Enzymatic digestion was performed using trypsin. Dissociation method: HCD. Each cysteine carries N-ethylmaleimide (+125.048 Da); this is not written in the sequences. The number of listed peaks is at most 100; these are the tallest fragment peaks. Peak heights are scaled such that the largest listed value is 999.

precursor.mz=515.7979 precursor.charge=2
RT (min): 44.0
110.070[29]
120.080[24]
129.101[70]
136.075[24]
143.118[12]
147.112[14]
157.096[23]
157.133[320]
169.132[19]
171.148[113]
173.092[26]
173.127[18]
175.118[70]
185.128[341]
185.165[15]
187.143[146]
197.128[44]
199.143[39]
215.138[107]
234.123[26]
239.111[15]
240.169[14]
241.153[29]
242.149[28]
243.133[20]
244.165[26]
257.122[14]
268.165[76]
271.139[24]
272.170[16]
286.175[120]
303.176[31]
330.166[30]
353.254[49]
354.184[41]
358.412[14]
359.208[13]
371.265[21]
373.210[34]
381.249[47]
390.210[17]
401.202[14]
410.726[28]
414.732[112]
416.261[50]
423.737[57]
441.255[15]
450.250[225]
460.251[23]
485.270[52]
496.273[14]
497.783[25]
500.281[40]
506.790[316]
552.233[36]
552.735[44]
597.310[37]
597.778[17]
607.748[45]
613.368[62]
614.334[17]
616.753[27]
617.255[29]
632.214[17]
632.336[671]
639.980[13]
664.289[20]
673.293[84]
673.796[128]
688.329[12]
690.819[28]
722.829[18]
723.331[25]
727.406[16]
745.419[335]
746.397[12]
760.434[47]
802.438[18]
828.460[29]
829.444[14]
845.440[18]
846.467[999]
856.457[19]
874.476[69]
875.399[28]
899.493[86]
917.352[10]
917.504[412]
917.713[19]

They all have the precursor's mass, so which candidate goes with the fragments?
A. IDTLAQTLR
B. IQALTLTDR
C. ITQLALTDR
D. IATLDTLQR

D; IATLDTLQR.

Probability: 0.99
Interpreted peaks: a2 at 157.13; int. AT at 173.09; y1 at 175.12; b2 at 185.13; int. TL-CO at 187.14; int. TL-H2O at 197.13; int. TL at 215.14; int. LQ at 242.15; b3-H2O at 268.17; b3 at 286.18; y2 at 303.18; int. TLD at 330.17; y6 2+ at 373.21; b4-H2O at 381.25; int. ATLD at 401.20; y7-H2O 2+ at 414.73; y3 at 416.26; y7 2+ at 423.74; y8-H2O 2+ at 450.25; b5-H2O at 496.27; y4-NH3 at 500.28; parent-H2O 2+ at 506.79; y5 at 632.34; y6-H2O at 727.41; y6 at 745.42; y7-H2O at 828.46; y7-NH3 at 829.44; y7 at 846.47; y8-H2O at 899.49; y8 at 917.50